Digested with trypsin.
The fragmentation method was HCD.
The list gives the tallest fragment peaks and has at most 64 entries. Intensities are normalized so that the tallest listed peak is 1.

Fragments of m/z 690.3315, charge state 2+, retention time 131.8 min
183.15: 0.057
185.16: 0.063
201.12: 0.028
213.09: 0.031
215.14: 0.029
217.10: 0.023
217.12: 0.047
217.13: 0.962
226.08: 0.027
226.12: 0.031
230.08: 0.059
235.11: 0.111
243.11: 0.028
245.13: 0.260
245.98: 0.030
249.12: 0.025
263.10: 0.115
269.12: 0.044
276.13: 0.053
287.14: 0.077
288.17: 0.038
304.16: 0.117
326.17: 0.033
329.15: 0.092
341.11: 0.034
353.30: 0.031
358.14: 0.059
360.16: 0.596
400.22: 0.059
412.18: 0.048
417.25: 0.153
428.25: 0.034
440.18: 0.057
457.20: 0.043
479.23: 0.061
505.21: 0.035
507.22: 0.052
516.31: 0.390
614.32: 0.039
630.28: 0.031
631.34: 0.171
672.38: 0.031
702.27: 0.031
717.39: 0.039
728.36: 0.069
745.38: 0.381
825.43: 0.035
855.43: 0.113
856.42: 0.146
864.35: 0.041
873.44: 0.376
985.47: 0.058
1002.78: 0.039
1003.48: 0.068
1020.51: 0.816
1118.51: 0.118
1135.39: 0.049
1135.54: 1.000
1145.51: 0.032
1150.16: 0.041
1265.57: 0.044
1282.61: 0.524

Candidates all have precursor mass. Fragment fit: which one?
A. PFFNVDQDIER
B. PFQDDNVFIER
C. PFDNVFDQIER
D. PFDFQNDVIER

Chosen: D (PFDFQNDVIER). Series b and y, matched ions: 5 for A, 5 for B, 7 for C and 13 for D.

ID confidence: confident, 99%
Annotated peaks: 217.13 a2 | 230.08 int ND | 235.11 int FD-CO | 243.11 int QN | 245.13 b2 | 263.10 int FD | 276.13 int FQ | 287.14 y2-NH3 | 304.16 y2 | 329.15 int NDV | 358.14 int QND | 360.16 b3 | 400.22 y3-NH3 | 417.25 y3 | 457.20 int QNDV | 479.23 a4 | 505.21 int DFQN | 507.22 b4 | 516.31 y4 | 614.32 y5-NH3 | 631.34 y5 | 728.36 y6-NH3 | 745.38 y6 | 855.43 y7-H2O | 856.42 y7-NH3 | 864.35 b7 | 873.44 y7 | 1003.48 y8-NH3 | 1020.51 y8 | 1118.51 y9-NH3 | 1135.54 y9 | 1265.57 y10-NH3 | 1282.61 y10